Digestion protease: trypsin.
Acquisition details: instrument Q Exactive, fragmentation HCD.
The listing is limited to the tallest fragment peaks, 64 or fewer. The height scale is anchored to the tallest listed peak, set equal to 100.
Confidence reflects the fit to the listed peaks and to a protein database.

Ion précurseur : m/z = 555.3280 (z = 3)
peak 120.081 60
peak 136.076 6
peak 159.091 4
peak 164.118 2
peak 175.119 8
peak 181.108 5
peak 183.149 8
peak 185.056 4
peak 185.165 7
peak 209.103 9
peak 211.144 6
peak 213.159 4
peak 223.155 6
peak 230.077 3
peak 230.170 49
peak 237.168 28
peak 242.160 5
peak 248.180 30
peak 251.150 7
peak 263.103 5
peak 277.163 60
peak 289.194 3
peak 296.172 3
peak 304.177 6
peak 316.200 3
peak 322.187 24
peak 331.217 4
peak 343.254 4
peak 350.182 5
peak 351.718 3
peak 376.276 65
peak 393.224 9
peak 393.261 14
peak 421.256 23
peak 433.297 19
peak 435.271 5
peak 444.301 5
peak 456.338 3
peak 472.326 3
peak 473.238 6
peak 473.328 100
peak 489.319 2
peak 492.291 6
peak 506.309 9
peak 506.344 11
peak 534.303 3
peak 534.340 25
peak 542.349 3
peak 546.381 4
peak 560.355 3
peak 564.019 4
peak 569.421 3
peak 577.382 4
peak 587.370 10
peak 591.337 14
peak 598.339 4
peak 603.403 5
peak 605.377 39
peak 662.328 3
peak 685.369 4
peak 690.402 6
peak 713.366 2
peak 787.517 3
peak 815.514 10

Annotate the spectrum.
120.081 imm(F); 181.108 internal AH-28; 183.149 internal PL-28; 185.165 a2; 209.103 internal AH; 211.144 internal PL; 213.159 b2; 223.155 internal HL-28; 230.077 internal DN; 230.170 cleaved tag; 237.168 y2^2+; 251.150 internal HL; 263.103 internal FD; 322.187 internal LAH; 351.718 b7^2+; 376.276 y1; 393.224 internal AHLA; 393.261 a4; 421.256 b4; 435.271 internal LAHL; 473.238 internal PLFD; 473.328 y2; 506.344 a5; 534.340 b5; 577.382 a6; 587.370 y3; 605.377 b6; 685.369 y4-17; 787.517 a8; 815.514 b8

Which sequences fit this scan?
VLAHLAPLFDNPK[TMT6plex]
Estimated confidence: high
Competing matches: -

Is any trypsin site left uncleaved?
Zero missed sites.

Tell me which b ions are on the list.
b2, b4, b5, b6, b7 and b8.

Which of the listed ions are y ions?
y1, y2 and y3.

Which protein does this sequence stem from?
Integrator complex subunit 3 (INTS3, Q68E01), residues 469 to 481.